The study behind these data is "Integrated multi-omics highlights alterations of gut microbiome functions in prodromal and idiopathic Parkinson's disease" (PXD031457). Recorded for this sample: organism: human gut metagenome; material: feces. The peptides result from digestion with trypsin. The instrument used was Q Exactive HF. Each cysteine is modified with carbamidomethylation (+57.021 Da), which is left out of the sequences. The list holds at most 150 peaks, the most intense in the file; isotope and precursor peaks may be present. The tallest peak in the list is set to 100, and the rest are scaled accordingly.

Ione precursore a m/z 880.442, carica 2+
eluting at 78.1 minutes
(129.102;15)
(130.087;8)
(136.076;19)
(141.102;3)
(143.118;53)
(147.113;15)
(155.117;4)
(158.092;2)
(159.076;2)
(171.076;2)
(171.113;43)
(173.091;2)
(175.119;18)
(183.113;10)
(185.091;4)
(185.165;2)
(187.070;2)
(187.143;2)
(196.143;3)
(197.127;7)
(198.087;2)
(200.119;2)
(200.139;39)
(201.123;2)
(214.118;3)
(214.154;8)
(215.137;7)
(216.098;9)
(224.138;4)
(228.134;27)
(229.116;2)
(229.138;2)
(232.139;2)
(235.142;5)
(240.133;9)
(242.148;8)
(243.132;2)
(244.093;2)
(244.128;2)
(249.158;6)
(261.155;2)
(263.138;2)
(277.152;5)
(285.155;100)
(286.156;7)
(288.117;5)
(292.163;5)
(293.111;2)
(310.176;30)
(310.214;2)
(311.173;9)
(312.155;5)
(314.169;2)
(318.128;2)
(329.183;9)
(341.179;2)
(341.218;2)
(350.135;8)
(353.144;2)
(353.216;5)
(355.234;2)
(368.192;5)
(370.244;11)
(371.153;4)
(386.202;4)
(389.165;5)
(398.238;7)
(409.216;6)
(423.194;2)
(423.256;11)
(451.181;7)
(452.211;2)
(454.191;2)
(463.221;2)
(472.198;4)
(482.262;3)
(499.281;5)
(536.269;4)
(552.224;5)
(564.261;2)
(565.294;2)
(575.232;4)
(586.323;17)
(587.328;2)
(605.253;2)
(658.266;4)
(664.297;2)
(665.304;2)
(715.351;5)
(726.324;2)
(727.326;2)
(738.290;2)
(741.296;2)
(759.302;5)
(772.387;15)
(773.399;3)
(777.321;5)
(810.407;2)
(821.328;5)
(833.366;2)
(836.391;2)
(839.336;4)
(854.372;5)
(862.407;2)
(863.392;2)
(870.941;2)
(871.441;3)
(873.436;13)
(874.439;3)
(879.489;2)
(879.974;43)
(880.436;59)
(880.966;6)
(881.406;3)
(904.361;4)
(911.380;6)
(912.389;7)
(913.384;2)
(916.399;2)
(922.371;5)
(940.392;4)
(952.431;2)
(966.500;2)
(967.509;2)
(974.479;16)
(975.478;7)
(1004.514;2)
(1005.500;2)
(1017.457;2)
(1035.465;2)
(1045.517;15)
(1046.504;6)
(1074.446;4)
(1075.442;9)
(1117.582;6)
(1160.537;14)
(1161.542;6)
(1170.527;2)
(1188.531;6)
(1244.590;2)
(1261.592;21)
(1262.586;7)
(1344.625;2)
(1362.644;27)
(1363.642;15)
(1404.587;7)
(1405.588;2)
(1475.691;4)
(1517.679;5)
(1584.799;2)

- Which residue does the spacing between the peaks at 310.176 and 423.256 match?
  The gap is 113.080, which matches leucine or isoleucine (L/I), residue mass 113.084.

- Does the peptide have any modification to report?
  Negative.

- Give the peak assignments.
  m/z 147.113: y1 +K
m/z 310.176: y2 +Y
m/z 423.256: y3 +I
m/z 586.323: y4 +Y
m/z 772.387: y6 +GE
m/z 873.436: y7 +T
m/z 974.479: y8 +T
m/z 1160.537: y10 +DA
m/z 1261.592: y11 +T
m/z 1362.644: y12 +T
m/z 171.113: b2 +GI
m/z 285.155: b3 +N
m/z 398.238: b4 +I
m/z 499.281: b5 +T
m/z 1045.517: b11
m/z 129.102: y1-H2O
m/z 130.087: y1-NH3
m/z 292.163: y2-H2O
m/z 1344.625: y12-H2O
m/z 482.262: b5-NH3
m/z 143.118: a2
m/z 370.244: a4
m/z 871.441: prec-H2O²⁺
m/z 880.436: prec²⁺
m/z 159.076: int. TG
m/z 173.091: int. AT
m/z 187.070: int. DA
m/z 187.143: int. IT-CO
m/z 197.127: int. IT-H2O
m/z 200.139: int. IN-CO
m/z 215.137: int. IT
m/z 228.134: int. IN
m/z 249.158: int. YI-CO
m/z 277.152: int. YI
m/z 288.117: int. TDA
m/z 293.111: int. EY
m/z 311.173: int. NIT-H2O
m/z 318.128: int. TTD
m/z 329.183: int. NIT
m/z 341.218: int. INI
m/z 350.135: int. GEY
m/z 389.165: int. TTDA
m/z 451.181: int. TGEY
m/z 463.221: int. GEYI
m/z 136.076: immonium Y
m/z 229.138: int. IN iso1
m/z 286.156: b3 iso1
m/z 587.328: y4 iso1
m/z 874.439: y7 iso1
m/z 975.478: y8 iso1
m/z 1161.542: y10 iso1
m/z 1262.586: y11 iso1
m/z 1363.642: y12 iso1

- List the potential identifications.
  GINITTDATTGEYIYK
Chance of being right: 99%

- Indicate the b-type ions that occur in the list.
  b2, b3, b4, b5 and b11.